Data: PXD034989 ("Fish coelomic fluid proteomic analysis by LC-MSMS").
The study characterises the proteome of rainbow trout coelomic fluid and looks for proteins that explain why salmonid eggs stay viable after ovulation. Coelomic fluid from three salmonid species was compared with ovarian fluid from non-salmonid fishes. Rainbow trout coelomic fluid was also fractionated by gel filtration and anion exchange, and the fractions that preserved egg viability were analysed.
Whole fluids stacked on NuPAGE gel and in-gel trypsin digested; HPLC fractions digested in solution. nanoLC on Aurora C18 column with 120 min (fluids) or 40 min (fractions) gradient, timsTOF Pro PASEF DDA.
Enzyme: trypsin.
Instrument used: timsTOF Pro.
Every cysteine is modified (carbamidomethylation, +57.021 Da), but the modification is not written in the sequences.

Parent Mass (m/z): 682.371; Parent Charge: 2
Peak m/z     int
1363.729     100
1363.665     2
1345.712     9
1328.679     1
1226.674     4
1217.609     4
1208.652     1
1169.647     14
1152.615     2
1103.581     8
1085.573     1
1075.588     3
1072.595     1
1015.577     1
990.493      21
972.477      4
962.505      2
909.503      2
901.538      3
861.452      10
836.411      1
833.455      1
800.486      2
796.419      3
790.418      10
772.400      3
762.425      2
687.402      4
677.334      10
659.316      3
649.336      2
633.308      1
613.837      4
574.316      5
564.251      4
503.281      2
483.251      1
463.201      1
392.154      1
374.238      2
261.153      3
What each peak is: 261.153: y2, 374.238: y3, 463.201: b5, 483.251: PGNTL internal, 503.281: y4, 564.251: b6, 574.316: y5, 613.837: y12²⁺, 649.336: a7, 659.316: b7-H2O, 677.334: b7, 687.402: y6, 762.425: a8, 772.400: b8-H2O, 790.418: b8, 800.486: y7, 833.455: a9, 861.452: b9, 901.538: y8, 962.505: a10, 972.477: b10-H2O, 990.493: b10, 1015.577: y9, 1072.595: y10, 1075.588: a11, 1085.573: b11-H2O, 1103.581: b11, 1152.615: y11-NH3, 1169.647: y11, 1208.652: y12-H2O, 1217.609: b12, 1226.674: y12, 1363.729: precursor
Match: HGPGNTLLAEINK
Probability correct: 0.90
Lower-ranked matches: HGPGNTLIAEINK, 0.10
Mass alone cannot separate the I and L versions.
Modified residues: none
Cleavages seen: 12 of 12
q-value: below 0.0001